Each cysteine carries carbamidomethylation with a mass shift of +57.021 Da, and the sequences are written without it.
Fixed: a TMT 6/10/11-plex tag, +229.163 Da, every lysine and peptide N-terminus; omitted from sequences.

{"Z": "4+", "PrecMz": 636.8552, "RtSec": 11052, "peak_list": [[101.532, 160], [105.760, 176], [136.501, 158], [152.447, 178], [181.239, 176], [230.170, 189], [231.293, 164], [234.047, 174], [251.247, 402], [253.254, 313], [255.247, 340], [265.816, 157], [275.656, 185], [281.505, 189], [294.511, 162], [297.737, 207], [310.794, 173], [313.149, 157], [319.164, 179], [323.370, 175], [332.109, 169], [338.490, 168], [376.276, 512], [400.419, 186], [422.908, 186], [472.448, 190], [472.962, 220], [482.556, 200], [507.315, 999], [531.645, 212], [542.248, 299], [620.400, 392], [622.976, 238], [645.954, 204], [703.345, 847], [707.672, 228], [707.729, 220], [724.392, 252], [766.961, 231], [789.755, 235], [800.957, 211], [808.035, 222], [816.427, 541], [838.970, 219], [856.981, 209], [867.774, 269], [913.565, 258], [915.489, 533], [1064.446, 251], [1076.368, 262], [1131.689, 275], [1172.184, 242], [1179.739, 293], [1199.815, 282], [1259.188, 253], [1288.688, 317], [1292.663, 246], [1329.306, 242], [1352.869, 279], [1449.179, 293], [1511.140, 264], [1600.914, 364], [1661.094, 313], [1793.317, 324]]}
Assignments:
230.170 cleaved tag
332.109 int. TDD
376.276 y1
507.315 y2
542.248 int. PLTDD
620.400 y3
703.345 b5
816.427 b6
915.489 b7
Peptide call: DAATDLVIQNPLTDDIIMK
Assignment confidence: 0.90
Chemical formula: C106[13C]8H192N24[15N]2O36S
Monoisotopic mass: 2543.3922 Da
Error: -0.2 ppm
Backbone bonds with an ion: 6 of 18
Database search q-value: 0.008
Organism: Mytilus galloprovincialis
Order taken from the database: D1-D5, I8-I16

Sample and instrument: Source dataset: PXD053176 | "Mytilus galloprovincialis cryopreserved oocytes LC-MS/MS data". The origin of the sample is Mytilus galloprovincialis. Sample details: material: oocytes; multiplexed conditions: seawater control, DMSO 1.5 M, ethylene glycol 1.5 M, each cryoprotectant with flash freezing or monitored slow freezing; fraction: 4. Protein cleavage by trypsin. Mass spectrometer: LTQ Orbitrap Elite.